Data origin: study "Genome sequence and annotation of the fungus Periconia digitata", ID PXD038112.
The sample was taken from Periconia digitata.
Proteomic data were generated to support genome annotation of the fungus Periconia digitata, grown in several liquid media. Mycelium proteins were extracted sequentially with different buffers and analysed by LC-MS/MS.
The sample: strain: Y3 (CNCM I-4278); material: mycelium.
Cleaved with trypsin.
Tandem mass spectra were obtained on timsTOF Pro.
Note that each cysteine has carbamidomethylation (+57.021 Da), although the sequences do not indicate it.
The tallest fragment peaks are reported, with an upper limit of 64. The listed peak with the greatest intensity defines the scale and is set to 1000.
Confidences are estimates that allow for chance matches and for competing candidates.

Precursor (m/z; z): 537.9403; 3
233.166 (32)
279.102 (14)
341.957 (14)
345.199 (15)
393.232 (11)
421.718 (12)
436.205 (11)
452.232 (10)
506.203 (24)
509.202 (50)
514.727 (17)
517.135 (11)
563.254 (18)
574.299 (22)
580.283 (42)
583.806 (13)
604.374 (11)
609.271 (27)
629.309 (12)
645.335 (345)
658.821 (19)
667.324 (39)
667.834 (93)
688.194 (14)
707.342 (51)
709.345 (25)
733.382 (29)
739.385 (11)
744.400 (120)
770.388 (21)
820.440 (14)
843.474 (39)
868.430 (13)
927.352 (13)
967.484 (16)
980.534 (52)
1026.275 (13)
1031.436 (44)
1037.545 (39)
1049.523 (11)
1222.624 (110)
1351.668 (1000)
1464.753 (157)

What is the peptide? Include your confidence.
#1 FIEGQGHVVPIEMR, 0.99

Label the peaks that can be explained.
y12	1351.668
y5	645.335
y13	1464.753
y6	744.400
y11	1222.624
y12-NH3++	667.834
y8	980.534
y12-H2O++	667.324
y9	1037.545
y7	843.474
a2	233.166
y10-H2O++	574.299
b9	967.484
b8	868.430

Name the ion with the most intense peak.
At m/z 1351.668: y12, corresponding to the last 12 residues (EGQGHVVPIEMR), charge 1+.